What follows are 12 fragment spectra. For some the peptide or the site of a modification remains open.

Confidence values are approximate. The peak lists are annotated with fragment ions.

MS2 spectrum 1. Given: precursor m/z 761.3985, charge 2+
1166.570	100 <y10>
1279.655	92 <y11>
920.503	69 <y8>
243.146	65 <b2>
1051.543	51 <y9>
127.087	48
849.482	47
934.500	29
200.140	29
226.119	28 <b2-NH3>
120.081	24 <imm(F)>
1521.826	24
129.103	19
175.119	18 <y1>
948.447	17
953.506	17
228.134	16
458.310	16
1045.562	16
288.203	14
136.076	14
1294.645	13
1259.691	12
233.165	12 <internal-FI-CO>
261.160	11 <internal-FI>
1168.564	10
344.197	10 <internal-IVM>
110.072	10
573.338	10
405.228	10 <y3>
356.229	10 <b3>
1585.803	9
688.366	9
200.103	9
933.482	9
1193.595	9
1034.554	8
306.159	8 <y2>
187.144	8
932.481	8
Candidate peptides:
1. AK(+43.01)IDMASPFIVMR	85%

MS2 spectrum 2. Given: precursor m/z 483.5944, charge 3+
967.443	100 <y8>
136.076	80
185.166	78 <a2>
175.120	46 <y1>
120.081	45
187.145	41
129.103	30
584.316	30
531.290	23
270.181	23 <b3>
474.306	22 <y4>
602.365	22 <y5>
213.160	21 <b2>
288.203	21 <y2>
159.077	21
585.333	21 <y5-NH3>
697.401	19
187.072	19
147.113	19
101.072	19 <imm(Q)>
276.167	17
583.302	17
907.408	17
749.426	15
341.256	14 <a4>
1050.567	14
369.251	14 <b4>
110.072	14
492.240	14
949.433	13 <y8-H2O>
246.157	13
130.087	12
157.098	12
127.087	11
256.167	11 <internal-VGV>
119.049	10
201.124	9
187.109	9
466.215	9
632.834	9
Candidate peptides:
1. LVGVIPEDQSVLR with an aluminium ion in place of three protons (+23.958 Da); the site is not settled	90%

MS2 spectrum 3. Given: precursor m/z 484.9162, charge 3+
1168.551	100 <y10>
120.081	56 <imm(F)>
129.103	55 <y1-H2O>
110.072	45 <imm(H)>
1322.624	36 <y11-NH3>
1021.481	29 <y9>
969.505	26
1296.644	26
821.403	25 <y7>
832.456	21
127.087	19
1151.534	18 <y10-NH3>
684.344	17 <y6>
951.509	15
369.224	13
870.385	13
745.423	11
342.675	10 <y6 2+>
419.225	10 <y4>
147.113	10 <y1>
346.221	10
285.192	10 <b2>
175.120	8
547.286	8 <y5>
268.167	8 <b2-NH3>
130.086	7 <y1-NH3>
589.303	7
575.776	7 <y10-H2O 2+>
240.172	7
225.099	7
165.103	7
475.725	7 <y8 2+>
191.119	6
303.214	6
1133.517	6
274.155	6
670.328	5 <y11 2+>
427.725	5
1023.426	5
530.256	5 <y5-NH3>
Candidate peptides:
1. IK(+43.01)FAEHHQTGNK	90%

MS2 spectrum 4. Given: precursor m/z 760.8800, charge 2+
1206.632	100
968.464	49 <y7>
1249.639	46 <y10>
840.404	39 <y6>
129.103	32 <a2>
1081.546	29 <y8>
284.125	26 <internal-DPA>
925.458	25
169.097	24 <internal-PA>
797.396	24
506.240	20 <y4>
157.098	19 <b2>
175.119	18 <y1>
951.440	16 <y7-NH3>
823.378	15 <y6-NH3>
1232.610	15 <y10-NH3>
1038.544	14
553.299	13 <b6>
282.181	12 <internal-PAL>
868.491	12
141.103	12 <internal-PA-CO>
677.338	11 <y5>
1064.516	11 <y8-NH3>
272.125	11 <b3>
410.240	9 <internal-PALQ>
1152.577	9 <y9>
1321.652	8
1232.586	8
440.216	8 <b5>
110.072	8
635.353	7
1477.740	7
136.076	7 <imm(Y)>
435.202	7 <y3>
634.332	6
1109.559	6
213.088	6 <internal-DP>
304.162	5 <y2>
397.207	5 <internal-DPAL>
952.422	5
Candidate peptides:
1. GVDPALQYK(+43.01)AMER	90%

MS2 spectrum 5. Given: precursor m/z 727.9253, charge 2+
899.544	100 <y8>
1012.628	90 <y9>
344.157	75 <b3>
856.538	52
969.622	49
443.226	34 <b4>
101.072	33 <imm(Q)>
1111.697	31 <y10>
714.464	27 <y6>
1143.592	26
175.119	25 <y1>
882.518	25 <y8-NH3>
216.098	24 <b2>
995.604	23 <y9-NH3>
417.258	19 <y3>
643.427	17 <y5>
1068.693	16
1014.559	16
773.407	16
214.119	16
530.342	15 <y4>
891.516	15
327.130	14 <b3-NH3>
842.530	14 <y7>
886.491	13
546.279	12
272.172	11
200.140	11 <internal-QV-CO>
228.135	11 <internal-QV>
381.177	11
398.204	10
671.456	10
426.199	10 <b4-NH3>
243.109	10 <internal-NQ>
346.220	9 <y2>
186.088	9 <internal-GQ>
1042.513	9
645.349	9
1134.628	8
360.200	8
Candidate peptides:
1. TNQVLGQALLAK(+43.01)R	90%

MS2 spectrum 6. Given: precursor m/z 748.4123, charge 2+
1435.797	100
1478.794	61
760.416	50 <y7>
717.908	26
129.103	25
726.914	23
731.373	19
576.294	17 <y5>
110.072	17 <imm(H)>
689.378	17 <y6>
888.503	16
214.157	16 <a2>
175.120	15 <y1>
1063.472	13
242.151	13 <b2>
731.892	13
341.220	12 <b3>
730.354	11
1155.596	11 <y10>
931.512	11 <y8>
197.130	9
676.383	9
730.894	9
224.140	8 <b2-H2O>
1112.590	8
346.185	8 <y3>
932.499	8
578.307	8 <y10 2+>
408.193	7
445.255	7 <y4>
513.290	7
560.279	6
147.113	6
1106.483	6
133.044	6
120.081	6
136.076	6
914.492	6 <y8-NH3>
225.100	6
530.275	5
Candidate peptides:
1. QLVSHK(+43.01)AIMVNGR	75%

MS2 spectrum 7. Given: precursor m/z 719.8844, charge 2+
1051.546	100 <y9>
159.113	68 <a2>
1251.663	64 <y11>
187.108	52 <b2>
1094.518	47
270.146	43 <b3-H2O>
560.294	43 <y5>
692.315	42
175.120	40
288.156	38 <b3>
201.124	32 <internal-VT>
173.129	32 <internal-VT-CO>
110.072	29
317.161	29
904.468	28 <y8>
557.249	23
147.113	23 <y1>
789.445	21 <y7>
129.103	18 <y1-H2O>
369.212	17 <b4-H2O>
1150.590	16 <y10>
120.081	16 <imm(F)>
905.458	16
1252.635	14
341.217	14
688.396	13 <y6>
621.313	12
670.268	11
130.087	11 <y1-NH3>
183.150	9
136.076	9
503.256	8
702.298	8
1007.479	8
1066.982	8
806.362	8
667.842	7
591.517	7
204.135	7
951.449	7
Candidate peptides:
1. SVTVFDTKGEQVK as its M+1 isotope	99%

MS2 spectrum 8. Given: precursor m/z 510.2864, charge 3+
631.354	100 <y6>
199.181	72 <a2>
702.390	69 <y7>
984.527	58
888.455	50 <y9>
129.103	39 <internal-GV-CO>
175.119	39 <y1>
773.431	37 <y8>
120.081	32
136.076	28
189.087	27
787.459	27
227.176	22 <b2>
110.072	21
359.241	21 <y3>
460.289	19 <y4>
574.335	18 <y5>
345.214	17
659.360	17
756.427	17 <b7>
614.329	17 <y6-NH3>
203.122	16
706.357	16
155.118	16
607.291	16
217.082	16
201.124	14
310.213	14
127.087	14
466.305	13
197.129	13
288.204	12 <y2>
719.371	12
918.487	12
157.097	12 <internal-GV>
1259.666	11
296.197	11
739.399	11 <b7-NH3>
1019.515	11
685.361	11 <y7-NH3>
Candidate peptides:
1. IIGVSK(+43.01)DAAGNTALR	75%
2. (+43.01)-IIGVSKDAAGNTALR	15%
The site of the modification is ambiguous.

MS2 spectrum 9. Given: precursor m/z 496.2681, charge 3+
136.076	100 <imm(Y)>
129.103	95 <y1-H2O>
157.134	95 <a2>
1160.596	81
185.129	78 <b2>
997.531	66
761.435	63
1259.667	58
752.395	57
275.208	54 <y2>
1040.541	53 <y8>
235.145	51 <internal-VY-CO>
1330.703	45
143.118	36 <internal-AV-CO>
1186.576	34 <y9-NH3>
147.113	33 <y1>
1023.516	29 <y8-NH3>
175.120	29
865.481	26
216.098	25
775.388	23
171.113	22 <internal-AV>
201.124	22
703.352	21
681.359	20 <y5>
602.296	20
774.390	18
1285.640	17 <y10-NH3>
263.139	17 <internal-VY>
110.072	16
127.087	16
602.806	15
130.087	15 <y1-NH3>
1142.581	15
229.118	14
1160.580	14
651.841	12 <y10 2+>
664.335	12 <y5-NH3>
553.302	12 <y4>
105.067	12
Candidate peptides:
1. LAVYSTK(+43.01)QYDKK	85%

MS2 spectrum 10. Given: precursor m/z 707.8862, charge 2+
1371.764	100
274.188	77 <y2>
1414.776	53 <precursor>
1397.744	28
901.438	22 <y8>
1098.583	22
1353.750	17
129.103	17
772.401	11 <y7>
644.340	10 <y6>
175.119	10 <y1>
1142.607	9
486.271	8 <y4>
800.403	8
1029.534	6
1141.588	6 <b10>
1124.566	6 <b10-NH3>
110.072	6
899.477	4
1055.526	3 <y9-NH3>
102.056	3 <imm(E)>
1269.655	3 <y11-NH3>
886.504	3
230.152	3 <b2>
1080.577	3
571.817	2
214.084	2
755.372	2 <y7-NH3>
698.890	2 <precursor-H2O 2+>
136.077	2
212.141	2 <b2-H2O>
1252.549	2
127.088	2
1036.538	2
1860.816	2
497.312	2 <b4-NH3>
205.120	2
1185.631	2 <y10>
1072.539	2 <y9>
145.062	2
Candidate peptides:
1. KTLK(+43.01)EQGTPDVR	90%

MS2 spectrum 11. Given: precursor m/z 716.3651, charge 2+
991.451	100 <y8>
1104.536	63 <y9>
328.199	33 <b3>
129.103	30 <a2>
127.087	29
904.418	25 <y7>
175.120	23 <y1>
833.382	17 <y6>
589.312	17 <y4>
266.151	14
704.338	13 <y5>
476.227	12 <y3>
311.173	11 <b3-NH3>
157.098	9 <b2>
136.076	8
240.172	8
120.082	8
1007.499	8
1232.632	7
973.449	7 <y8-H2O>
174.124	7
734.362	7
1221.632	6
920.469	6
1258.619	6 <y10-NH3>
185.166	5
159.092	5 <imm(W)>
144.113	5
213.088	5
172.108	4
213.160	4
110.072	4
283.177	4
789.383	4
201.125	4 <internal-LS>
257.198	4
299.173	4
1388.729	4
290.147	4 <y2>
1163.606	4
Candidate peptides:
1. GVK(+43.01)LSAEDIWDR	85%

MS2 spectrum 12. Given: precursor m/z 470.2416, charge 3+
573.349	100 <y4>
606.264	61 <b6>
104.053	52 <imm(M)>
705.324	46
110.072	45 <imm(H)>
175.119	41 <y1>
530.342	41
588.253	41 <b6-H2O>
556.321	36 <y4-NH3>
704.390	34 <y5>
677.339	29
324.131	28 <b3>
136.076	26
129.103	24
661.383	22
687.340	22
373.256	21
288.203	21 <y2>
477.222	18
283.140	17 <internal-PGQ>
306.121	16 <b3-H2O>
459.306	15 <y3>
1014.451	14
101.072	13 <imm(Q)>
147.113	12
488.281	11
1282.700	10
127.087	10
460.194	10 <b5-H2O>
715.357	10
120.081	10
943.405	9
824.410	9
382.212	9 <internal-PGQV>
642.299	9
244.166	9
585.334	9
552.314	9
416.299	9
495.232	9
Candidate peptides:
1. EGHPGQVMNK(+43.01)LR	90%

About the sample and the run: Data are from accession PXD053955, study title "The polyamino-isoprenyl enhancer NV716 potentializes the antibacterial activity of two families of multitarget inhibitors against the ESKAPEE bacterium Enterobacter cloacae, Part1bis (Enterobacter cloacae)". Sample from Enterobacter cloacae. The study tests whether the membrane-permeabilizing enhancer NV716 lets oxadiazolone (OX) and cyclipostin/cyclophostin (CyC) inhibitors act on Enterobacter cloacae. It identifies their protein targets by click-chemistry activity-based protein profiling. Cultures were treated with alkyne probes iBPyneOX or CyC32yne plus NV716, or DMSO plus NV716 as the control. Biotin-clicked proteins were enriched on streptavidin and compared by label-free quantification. Peptides were generated by digestion with trypsin. Acquired on Q Exactive Plus. Multiply charged fragments may be listed at their singly charged m/z, since the data were charge-deconvoluted.